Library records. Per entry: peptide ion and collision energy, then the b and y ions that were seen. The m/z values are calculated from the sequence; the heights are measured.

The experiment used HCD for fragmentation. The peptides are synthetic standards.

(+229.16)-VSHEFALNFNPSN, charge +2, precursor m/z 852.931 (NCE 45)
[133.061,23] "y1+"
[220.093,60] "y2+"
[317.146,48] "y3+"
[329.239,60] "b1+"
[416.271,79] "b2+"
[450.742,73] "b6++"
[553.330,87] "b3+"
[564.306,2] "b8++"
[682.372,100] "b4+"
[829.441,42] "b5+"
[900.478,25] "b6+"
[1013.562,4] "b7+"
[1127.605,4] "b8+"

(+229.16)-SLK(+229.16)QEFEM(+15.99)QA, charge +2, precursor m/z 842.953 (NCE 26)
[218.114,10] "y2+"
[317.202,9] "b1+"
[365.149,13] "y3+"
[430.286,8] "b2+"
[494.192,3] "y4+"
[522.826,37] "b5++"
[596.361,26] "b6++"
[641.260,5] "y5+"
[660.882,100] "b7++"
[734.400,65] "b8++"
[787.544,11] "b3+"
[798.429,98] "b9++"
[898.361,3] "y7+"
[915.603,7] "b4+"
[1044.645,16] "b5+"
[1191.714,12] "b6+"
[1255.619,5] "y8+"
[1320.756,20] "b7+"
[1368.703,5] "y9+"
[1467.792,7] "b8+"

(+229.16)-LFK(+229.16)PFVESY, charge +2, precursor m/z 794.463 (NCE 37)
[182.081,11] "y1+"
[269.113,11] "y2+"
[343.254,44] "b1+"
[398.156,1] "y3+"
[472.820,7] "b4++"
[490.323,33] "b2+"
[546.354,100] "b5++"
[595.889,67] "b6++"
[660.410,100] "b7++"
[703.926,27] "b8++"
[741.345,17] "y6+"
[847.581,27] "b3+"
[1091.702,7] "b5+"
[1098.603,14] "y7+"
[1190.770,4] "b6+"
[1245.672,18] "y8+"
[1319.813,3] "b7+"

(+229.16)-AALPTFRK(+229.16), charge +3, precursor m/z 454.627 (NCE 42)
[266.692,2] "y2++"
[301.207,33] "b1+"
[340.226,2] "y3++"
[372.244,100] "b2+"
[376.276,44] "y1+"
[439.276,7] "y5++"
[485.328,91] "b3+"
[493.803,4] "b7++"
[495.819,4] "y6++"
[531.337,7] "y7++"
[532.377,1] "y2+"
[582.381,3] "b4+"
[683.429,7] "b5+"
[780.493,1] "y4+"
[877.546,11] "y5+"
[990.630,1] "y6+"
[1061.667,1] "y7+"

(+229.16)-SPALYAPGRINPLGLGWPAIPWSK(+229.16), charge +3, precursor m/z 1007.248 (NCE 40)
[317.202,33] "b1+"
[373.724,3] "y4++"
[376.276,21] "y1+"
[463.308,31] "y2+"
[485.292,14] "b3+"
[571.830,4] "b9++"
[598.376,19] "b4+"
[649.387,11] "y3+"
[685.393,5] "b11++"
[733.919,2] "b12++"
[746.440,100] "y4+"
[761.440,17] "b5+"
[790.462,2] "b13++"
[818.972,8] "b14++"
[832.477,23] "b6+"
[859.524,7] "y5+"
[875.514,6] "b15++"
[904.025,20] "b16++"
[930.561,2] "y6+"
[986.551,1] "b8+"
[997.065,15] "b17++"
[1027.614,17] "y7+"
[1045.591,5] "b18++"
[1046.107,2] "y17++"
[1081.110,10] "b19++"
[1094.633,2] "y18++"
[1137.652,2] "b20++"
[1142.652,2] "b9+"
[1211.683,2] "y20++"
[1213.693,2] "y8+"
[1352.271,2] "y23++"
[1369.779,2] "b11+"
[1807.043,2] "b16+"

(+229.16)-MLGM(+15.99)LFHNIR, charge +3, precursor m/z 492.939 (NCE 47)
[175.119,31] "y1+"
[270.156,17] "y4++"
[288.203,11] "y2+"
[343.690,2] "y5++"
[361.211,41] "b1+"
[402.246,28] "y3+"
[474.295,27] "b2+"
[531.316,100] "b3+"
[539.305,35] "y4+"
[678.352,11] "b4+"
[686.373,15] "y5+"
[791.436,1] "b5+"
[799.457,4] "y6+"

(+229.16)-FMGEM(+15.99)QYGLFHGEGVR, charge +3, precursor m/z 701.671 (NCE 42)
[175.119,36] "y1+"
[274.187,2] "y2+"
[327.670,41] "y6++"
[331.209,37] "y3+"
[377.239,38] "b1+"
[401.204,6] "y7++"
[457.746,1] "y8++"
[460.251,8] "y4+"
[486.257,2] "y9++"
[508.279,40] "b2+"
[517.273,74] "y5+"
[565.301,47] "b3+"
[654.332,43] "y6+"
[694.343,100] "b4+"
[801.400,28] "y7+"
[841.379,12] "b5+"
[914.484,7] "y8+"
[969.437,6] "b6+"
[971.506,27] "y9+"
[1134.569,9] "y10+"
[1189.522,2] "b8+"
[1262.628,1] "y11+"

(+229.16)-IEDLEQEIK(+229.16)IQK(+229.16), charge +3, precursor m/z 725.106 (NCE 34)
[343.254,60] "b1+"
[376.276,80] "y1+"
[472.297,33] "b2+"
[487.842,20] "y4++"
[504.334,53] "y2+"
[544.384,33] "y5++"
[587.324,100] "b3+"
[617.418,53] "y3+"
[672.934,20] "y7++"
[700.408,33] "b4+"
[737.456,13] "y8++"
[778.950,47] "b9++"
[793.998,33] "y9++"
[829.450,47] "b5+"
[835.492,20] "b10++"
[851.511,13] "y10++"
[899.522,13] "b11++"
[916.032,33] "y11++"
[957.509,27] "b6+"
[974.676,20] "y4+"
[1086.552,53] "b7+"
[1199.636,20] "b8+"

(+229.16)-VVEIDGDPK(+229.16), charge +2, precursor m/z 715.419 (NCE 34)
[329.239,13] "b1+"
[376.276,3] "y1+"
[428.307,7] "b2+"
[473.328,100] "y2+"
[557.350,10] "b3+"
[645.377,8] "y4+"
[670.434,4] "b4+"
[760.404,3] "y5+"
[785.461,12] "b5+"
[842.482,1] "b6+"
[873.488,2] "y6+"
[957.509,46] "b7+"
[1002.531,2] "y7+"
[1101.599,4] "y8+"

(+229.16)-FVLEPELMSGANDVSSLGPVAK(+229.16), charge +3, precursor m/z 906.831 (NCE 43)
[322.221,3] "y4++"
[376.276,43] "y1+"
[377.239,31] "b1+"
[447.313,57] "y2+"
[476.307,46] "b2+"
[546.381,9] "y3+"
[589.391,39] "b3+"
[643.434,41] "y4+"
[700.456,56] "y5+"
[718.434,100] "b4+"
[813.540,8] "y6+"
[815.486,4] "b5+"
[900.572,5] "y7+"
[944.529,49] "b6+"
[987.604,9] "y8+"
[1057.613,20] "b7+"
[1086.672,1] "y9+"
[1188.654,7] "b8+"
[1275.686,2] "b9+"
[1332.707,1] "b10+"
[1403.744,1] "b11+"

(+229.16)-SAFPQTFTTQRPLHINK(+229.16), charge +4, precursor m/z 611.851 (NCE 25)
[302.205,8] "y3++"
[370.734,6] "y4++"
[376.276,12] "y1+"
[388.239,6] "b2+"
[475.803,4] "y6++"
[479.623,9] "y10+++"
[490.319,38] "y2+"
[528.646,18] "y11+++"
[535.308,81] "b3+"
[553.853,6] "y7++"
[562.328,20] "y12+++"
[614.667,37] "b14+++"
[617.883,13] "y8++"
[632.361,3] "b4+"
[637.365,21] "y14+++"
[652.362,14] "b15+++"
[668.407,41] "y9++"
[686.388,3] "y15+++"
[690.376,4] "b16+++"
[718.930,100] "y10++"
[747.899,4] "b11++"
[760.419,23] "b5+"
[792.465,69] "y11++"
[842.988,65] "y12++"
[852.967,19] "b13++"
[861.467,19] "b6+"
[907.018,11] "y13++"
[921.497,22] "b14++"
[1008.535,3] "b7+"

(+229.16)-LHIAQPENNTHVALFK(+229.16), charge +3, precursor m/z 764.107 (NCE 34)
[332.721,3] "b4++"
[343.254,17] "b1+"
[376.276,22] "y1+"
[396.750,8] "b5++"
[472.300,13] "y6++"
[480.313,22] "b2+"
[509.798,2] "b7++"
[523.344,40] "y2+"
[566.819,4] "b8++"
[593.397,18] "b3+"
[623.841,7] "b9++"
[636.428,34] "y3+"
[636.867,4] "y9++"
[664.434,20] "b4+"
[674.365,13] "b10++"
[707.465,100] "y4+"
[742.894,28] "b11++"
[749.914,13] "y11++"
[792.493,49] "b5+"
[806.534,45] "y5+"
[827.947,13] "b13++"
[849.462,3] "y13++"
[884.489,4] "b14++"
[943.593,12] "y6+"
[974.534,3] "y15++"
[1018.588,5] "b7+"
[1044.640,3] "y7+"
[1132.631,3] "b8+"
[1246.674,5] "b9+"
[1347.722,9] "b10+"
[1498.822,2] "y11+"

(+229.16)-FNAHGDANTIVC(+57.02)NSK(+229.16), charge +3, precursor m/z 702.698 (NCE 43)
[350.192,22] "b4++"
[376.276,15] "y1+"
[377.239,7] "b1+"
[378.703,17] "b5++"
[436.217,100] "b6++"
[463.308,21] "y2+"
[471.735,25] "b7++"
[491.282,29] "b2+"
[528.757,26] "b8++"
[562.319,59] "b3+"
[577.351,16] "y3+"
[579.281,3] "b9++"
[699.378,14] "b4+"
[737.381,20] "y4+"
[756.399,2] "b5+"
[836.450,14] "y5+"
[871.426,9] "b6+"
[942.463,2] "b7+"
[949.534,2] "y6+"
[1056.506,2] "b8+"